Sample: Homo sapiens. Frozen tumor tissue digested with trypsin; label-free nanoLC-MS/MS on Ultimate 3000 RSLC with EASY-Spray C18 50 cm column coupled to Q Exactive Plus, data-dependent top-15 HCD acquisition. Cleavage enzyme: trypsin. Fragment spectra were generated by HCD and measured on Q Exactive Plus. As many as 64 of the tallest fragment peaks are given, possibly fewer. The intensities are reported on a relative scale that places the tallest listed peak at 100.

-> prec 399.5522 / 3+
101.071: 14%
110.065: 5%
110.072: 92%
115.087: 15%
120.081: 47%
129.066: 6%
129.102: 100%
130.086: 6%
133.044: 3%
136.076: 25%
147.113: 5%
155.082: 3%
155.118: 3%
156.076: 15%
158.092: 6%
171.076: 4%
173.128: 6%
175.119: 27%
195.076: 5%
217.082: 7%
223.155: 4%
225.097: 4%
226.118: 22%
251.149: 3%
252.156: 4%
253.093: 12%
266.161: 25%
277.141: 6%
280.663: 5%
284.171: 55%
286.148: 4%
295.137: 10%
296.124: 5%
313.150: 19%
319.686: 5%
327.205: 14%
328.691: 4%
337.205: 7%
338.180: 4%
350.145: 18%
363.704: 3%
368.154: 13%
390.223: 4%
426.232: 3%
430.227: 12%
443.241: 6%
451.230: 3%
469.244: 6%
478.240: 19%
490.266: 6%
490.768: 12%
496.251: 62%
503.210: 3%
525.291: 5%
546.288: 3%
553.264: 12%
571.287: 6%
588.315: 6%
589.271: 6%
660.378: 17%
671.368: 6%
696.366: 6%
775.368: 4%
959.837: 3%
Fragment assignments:
* 129.102 = y1-H2O
* 110.072 = imm H
* 496.251 = y4
* 284.171 = y2
* 120.081 = imm F
* 266.161 = y2-H2O
* 478.240 = y4-H2O
* 313.150 = int(PQS)
* 350.145 = int(PDH)
* 101.071 = imm Q
* 295.137 = int(PQS-H2O)
* 571.287 = b5-NH3
* 588.315 = b5
* 696.366 = y6
* 130.086 = y1-NH3
* 147.113 = y1
* 525.291 = y9++
* 286.148 = b5-NH3++
* 426.232 = int(PQSL)
Assignment: FKPQSLPDHK
P(correct): 0.99
Modifications: none; Calculated mass: 1195.6350 Da; Mass error: -0.2 ppm; Matched intensity: 59%; Backbone bonds with an ion: 6 of 9; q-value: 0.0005; Protein: Tissue alpha-L-fucosidase (FUCA1, P04066); Residues: 283-292; Species: Homo sapiens; Order taken from the database: K2-Q4, P7-D8